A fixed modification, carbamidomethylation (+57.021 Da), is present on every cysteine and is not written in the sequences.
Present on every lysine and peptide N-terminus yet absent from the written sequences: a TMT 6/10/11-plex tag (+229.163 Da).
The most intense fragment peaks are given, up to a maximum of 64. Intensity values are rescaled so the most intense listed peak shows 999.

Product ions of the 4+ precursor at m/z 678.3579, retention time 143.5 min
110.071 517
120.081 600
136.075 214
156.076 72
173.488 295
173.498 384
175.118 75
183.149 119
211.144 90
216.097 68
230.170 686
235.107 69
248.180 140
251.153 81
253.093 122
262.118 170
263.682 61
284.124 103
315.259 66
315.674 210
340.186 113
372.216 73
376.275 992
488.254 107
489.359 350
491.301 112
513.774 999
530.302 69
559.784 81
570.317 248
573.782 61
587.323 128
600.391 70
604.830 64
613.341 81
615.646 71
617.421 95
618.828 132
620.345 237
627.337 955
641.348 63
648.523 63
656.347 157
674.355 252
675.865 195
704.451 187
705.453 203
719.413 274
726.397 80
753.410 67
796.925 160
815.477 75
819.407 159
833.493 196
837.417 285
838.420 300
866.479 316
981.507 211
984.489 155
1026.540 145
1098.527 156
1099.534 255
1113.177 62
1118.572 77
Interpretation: RDELPADLNPLEHDFVEDK (0.99)
Calculated monoisotopic mass: 2709.4016 Da | Precursor mass error: +0.3 ppm | Share of listed intensity explained: 61% | Bond coverage: 14 of 18 | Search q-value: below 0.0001 | Precursor neutral mass: 2709.402 Da | Residues whose order the peaks leave open: R1-D2, P5-D7, L11-E12
Fragment annotation: Imm-H at 110.071 | Imm-F at 120.081 | internal-LP-CO at 183.149 | internal-LP at 211.144 | whole tag at 230.170 | b2^2 at 251.153 | internal-HD at 253.093 | internal-PAD at 284.124 | b3^2 at 315.674 | internal-ELP at 340.186 | b4^2 at 372.216 | y1 at 376.275 | y2 at 491.301 | b7^2 at 513.774 | y7^2 at 559.784 | b8^2 at 570.317 | b14^3 at 615.646 | b9-NH3^2 at 618.828 | y3 at 620.345 | b9^2 at 627.337 | b10^2 at 675.865 | y4 at 719.413 | b4-NH3 at 726.397 | b12^2 at 796.925 | y5 at 866.479 | y6 at 981.507 | y15^2 at 984.489 | b7 at 1026.540 | y7 at 1118.572
Likely also present: EEVSYFNVESQLK, charge 3, m/z 677.37; its peaks: b2 at 488.254 | y2 at 489.359 | b3 at 587.323 | y3 at 617.421 | b4 at 674.355 | y4 at 704.451 | y5 at 833.493 | b5 at 837.417 | b7 at 1098.527

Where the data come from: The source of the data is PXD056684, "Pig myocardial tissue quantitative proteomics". organism=Sus scrofa domesticus. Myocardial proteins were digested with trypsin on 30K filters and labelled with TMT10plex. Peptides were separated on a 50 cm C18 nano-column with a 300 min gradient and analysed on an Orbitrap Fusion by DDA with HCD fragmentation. Sample conditions: strain: Large White; material: myocardial tissue. Proteins were subjected to digestion with trypsin. Note that the data were acquired on Orbitrap Fusion with HCD fragmentation.